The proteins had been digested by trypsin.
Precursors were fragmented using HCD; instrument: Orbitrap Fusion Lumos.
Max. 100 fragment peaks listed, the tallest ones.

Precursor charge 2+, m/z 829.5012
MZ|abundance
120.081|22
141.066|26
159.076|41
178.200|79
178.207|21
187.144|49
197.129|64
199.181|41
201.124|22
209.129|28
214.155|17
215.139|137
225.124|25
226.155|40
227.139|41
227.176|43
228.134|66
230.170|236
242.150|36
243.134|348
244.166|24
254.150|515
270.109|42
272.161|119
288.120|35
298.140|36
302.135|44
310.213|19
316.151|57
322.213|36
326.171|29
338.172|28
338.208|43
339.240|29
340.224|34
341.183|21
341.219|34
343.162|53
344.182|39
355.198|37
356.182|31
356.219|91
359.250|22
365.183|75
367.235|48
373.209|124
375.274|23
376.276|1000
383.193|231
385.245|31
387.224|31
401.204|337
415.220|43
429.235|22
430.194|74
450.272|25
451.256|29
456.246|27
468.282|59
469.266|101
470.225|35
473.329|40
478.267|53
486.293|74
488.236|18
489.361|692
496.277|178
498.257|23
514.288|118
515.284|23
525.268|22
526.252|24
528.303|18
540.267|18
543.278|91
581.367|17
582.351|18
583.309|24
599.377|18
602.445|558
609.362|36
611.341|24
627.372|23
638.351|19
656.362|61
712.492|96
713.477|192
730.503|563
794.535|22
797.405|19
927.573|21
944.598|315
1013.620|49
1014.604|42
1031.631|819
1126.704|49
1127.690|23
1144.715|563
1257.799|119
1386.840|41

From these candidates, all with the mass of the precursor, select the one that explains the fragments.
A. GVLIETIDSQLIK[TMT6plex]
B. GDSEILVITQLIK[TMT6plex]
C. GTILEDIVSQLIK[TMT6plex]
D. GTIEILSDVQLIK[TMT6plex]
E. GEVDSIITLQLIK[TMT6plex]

Final answer: D, GTIEILSDVQLIK[TMT6plex]. The b and y ions that match come to 4 for A, 4 for B, 10 for C, 14 for D and 4 for E.

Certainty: confident, 99%
Matched peaks:
376.276,y1
489.361,y2
602.445,y3
730.503,y4
944.598,y6
1031.631,y7
1144.715,y8
1257.799,y9
1386.840,y10
159.076,b2
272.161,b3
401.204,b4
514.288,b5
627.372,b6
359.250,y1-NH3
712.492,y4-H2O
713.477,y4-NH3
927.573,y6-NH3
1013.620,y7-H2O
1014.604,y7-NH3
1126.704,y8-H2O
1127.690,y8-NH3
141.066,b2-H2O
254.150,b3-H2O
383.193,b4-H2O
496.277,b5-H2O
609.362,b6-H2O
244.166,a3
373.209,a4
486.293,a5
599.377,a6
187.144,int. TI-CO
197.129,int. TI-H2O
199.181,int. IL-CO
201.124,int. LS
214.155,int. QL-CO
215.139,int. TI
225.124,int. IE-H2O
227.176,int. IL
228.134,int. VQ
242.150,int. QL
243.134,int. IE
298.140,int. LSD-H2O
302.135,int. SDV
316.151,int. LSD
326.171,int. TIE-H2O
338.208,int. IEI-H2O
341.219,int. VQL
343.162,int. DVQ
344.182,int. TIE
356.219,int. IEI
415.220,int. LSDV
429.235,int. ILSD
430.194,int. SDVQ
456.246,int. DVQL
230.170,intact tag